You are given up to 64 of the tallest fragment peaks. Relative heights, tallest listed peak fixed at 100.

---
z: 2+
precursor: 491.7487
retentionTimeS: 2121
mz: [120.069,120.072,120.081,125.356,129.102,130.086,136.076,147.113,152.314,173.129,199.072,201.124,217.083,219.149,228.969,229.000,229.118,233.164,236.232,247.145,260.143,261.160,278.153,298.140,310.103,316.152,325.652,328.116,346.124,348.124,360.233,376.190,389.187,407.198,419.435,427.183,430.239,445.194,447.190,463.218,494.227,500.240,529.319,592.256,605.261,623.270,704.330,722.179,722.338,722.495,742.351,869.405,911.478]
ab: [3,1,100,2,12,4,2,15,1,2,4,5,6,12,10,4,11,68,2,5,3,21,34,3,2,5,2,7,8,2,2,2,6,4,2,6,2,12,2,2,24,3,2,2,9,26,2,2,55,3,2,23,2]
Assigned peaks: {"y1+ +K": 147.113, "y2+ +M": 278.153, "y3+ +E": 407.198, "y4+ +S": 494.227, "y5+ +E": 623.270, "y6+ +V": 722.338, "y7+ +F": 869.405, "b2+ +LF": 261.160, "y1-H2O+": 129.102, "y1-NH3+": 130.086, "y2-H2O+": 260.143, "y3-H2O+": 389.187, "y5-H2O+": 605.261, "y6-H2O+": 704.330, "a2+": 233.164, "int ES-H2O": 199.072, "int VE-CO": 201.124, "int ES": 217.083, "int FV-CO": 219.149, "int VE": 229.118, "int FV": 247.145, "int VES-H2O": 298.140, "int VES": 316.152, "int ESE-H2O": 328.116, "int ESE": 346.124, "int SEM": 348.124, "int VESE": 445.194, "int FVES": 463.218, "imm(F)": 120.081}
Proposed peptides:
1. LFVESEMK - 0.99
PTMs: none; Formula: C44H71N9O14S; Calculated monoisotopic mass: 981.4841 Da; Precursor error: -1.3 ppm; Matched intensity: 88%; Bonds covered: 7 of 7; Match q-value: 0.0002; Measured neutral mass: 981.483 Da; Stretches of unproven order: none

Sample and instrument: Conditions of this sample: organism: Metallosphaera javensis; material: whole cells; treatment: none (host monoculture). The proteins had been digested by trypsin. The mass spectrometer used was Orbitrap Exploris 480, with HCD as the fragmentation method.